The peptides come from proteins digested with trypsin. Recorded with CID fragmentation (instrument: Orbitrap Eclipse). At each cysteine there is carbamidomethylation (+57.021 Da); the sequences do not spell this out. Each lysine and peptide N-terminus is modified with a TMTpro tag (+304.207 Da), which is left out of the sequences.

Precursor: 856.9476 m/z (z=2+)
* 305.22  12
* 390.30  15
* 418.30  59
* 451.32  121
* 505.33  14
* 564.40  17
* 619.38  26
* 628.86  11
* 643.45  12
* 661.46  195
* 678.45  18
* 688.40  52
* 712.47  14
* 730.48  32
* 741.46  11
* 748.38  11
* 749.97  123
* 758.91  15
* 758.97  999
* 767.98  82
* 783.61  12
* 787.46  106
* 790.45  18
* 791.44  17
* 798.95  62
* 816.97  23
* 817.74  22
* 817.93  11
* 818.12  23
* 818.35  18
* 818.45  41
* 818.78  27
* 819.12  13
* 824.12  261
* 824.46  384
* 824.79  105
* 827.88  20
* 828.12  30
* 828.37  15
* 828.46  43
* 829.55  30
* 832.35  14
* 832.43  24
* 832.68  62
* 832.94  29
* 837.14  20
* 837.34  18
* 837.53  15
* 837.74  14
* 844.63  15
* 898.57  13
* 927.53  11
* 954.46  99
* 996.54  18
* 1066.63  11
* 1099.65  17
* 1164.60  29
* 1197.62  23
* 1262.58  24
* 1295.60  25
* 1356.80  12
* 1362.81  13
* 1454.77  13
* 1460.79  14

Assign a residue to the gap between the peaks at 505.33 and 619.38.
The two peaks differ by 114.05; this matches asparagine (N), residue mass 114.04.

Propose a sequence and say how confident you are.
ISNS(+79.97)VS(+79.97)PLK (very strong, 99%)

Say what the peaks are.
* 305.22 = tag ion
* 390.30 = a(1)+
* 418.30 = b(1)+
* 451.32 = y(1)+
* 505.33 = b(2)+
* 564.40 = y(2)+
* 619.38 = b(3)+
* 643.45 = y(3)-H2O+
* 661.46 = y(3)+
* 688.40 = b(4)-H3PO4+
* 730.48 = y(4)-H3PO4+
* 787.46 = b(5)-H3PO4+
* 828.46 = y(4)+
* 829.55 = y(5)-H3PO4+
* 927.53 = y(5)+
* 954.46 = b(6)-H3PO4+
* 996.54 = y(6)-H3PO4+
* 1164.60 = b(8)-H3PO4+
* 1197.62 = y(8)-H3PO4+
* 1262.58 = b(8)+
* 1295.60 = y(8)+

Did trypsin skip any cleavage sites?
There are none.